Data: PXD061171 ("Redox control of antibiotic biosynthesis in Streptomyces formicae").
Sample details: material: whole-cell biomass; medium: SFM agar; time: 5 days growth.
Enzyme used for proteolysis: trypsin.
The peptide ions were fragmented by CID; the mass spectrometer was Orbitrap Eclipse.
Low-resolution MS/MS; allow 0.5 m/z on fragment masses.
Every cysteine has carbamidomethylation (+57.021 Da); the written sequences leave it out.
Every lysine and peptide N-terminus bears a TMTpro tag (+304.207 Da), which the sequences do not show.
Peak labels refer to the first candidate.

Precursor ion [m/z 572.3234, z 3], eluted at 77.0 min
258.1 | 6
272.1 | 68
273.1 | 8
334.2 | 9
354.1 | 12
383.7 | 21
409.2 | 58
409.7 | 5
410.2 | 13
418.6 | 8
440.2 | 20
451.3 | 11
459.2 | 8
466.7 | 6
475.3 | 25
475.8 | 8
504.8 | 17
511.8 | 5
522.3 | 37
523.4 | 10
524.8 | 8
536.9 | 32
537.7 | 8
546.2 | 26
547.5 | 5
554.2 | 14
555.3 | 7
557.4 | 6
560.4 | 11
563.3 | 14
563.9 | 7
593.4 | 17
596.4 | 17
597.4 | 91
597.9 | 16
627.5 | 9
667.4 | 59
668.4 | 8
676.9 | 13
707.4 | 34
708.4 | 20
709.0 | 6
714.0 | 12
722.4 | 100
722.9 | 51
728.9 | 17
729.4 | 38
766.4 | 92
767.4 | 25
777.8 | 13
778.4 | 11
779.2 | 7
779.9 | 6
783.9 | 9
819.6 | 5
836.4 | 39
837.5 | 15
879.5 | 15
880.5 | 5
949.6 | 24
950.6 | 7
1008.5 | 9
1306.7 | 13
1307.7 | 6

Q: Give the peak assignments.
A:
272.1 → y2
334.2 → b4(2+)
354.1 → y6(2+)
383.7 → b5(2+)
409.2 → y3
409.7 → y7-H2O(2+)
418.6 → y7(2+)
440.2 → b6(2+)
475.3 → y8(2+)
504.8 → b7(2+)
522.3 → y4
523.4 → y4 isotope
524.8 → y9(2+)
560.4 → y10(2+)
593.4 → y5
596.4 → b3
597.4 → b9(2+)
667.4 → b4
668.4 → b4 isotope
707.4 → y6
708.4 → y6 isotope
722.4 → b11(2+)
766.4 → b5
767.4 → b5 isotope
836.4 → y7
837.5 → y7 isotope
879.5 → b6
880.5 → b6 isotope
949.6 → y8
950.6 → y8 isotope
1008.5 → b7
1306.7 → b10
1307.7 → b10 isotope

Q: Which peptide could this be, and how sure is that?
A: AGYAVLENALHPR
Certainty: secure, 99%

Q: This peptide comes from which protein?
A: Uncharacterized protein (KY5_0716, A0A291Q2N8), residues 186 to 198.

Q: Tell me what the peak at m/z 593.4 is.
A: Ion: y5. m/z: 593.4. Corresponds to the last 5 residues (ALHPR), charge 1+.

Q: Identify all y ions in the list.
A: y2, y3, y4, y5, y6, y7, y8, y9 and y10.

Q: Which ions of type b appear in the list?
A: b3, b4, b5, b6, b7, b9, b10 and b11.